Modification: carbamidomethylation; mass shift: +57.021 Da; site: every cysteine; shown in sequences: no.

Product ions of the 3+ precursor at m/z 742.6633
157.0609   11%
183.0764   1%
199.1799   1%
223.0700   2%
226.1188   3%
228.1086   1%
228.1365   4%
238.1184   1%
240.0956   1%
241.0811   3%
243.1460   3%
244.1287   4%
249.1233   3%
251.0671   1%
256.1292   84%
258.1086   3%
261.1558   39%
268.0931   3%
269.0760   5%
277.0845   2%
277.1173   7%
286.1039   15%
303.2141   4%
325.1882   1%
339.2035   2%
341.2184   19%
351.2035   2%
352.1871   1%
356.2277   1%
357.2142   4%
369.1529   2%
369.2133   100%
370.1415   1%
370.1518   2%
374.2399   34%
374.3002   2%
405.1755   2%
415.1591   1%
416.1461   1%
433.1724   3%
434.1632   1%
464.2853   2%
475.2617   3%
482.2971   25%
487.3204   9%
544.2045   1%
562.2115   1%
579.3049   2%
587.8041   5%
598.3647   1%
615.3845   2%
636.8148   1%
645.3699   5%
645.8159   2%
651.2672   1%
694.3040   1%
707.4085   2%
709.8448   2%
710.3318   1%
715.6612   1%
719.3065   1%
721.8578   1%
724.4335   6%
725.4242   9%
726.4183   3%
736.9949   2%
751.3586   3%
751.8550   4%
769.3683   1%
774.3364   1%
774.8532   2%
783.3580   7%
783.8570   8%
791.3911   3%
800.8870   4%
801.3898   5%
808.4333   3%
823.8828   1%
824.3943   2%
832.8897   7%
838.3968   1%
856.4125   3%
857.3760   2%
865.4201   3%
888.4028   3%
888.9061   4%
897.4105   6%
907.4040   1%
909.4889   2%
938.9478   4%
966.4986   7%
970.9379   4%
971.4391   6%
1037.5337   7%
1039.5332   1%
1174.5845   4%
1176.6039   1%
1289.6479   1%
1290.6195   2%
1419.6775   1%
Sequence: [+27.9949]-QEFEVM[+15.9949]EDHAGTYGLGDRK (prob. 80%)
Observed mass: 2224.968 Da
Labelled peaks: [(157.0609, "b1+"), (228.1365, "GLG internal"), (258.1086, "a2+"), (268.0931, "b2-H2O+"), (269.0760, "b2-NH3+"), (286.1039, "b2+"), (303.2141, "y2+"), (405.1755, "a3+"), (415.1591, "b3-H2O+"), (416.1461, "b3-NH3+"), (433.1724, "b3+"), (475.2617, "y4+"), (544.2045, "b4-H2O+"), (562.2115, "b4+"), (587.8041, "y11++"), (645.3699, "y6+"), (709.8448, "y13++"), (736.9949, "p-NH3+++"), (751.3586, "y14-CH4SO++"), (751.8550, "y14-CH4SO++ isotope"), (774.3364, "y14-H2O++"), (774.8532, "y14-NH3++"), (783.3580, "y14++"), (783.8570, "y14++ isotope"), (800.8870, "y15-CH4SO++"), (801.3898, "y15-CH4SO++ isotope"), (808.4333, "y7+"), (823.8828, "y15-H2O++"), (832.8897, "y15++"), (888.4028, "y16-H2O++"), (888.9061, "y16-NH3++"), (897.4105, "y16++"), (909.4889, "y8+"), (938.9478, "y17-CH4SO++"), (966.4986, "y9+"), (970.9379, "y17++"), (971.4391, "y17++ isotope"), (1037.5337, "y10+"), (1174.5845, "y11+")]

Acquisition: Derived from Homo sapiens. Recorded for this sample: treatment: GSK3 beta + SAPK4 (MAPK13) + CK1 delta kinases. Digested with trypsin. The instrument was Orbitrap Exploris 480, and the fragmentation method was HCD.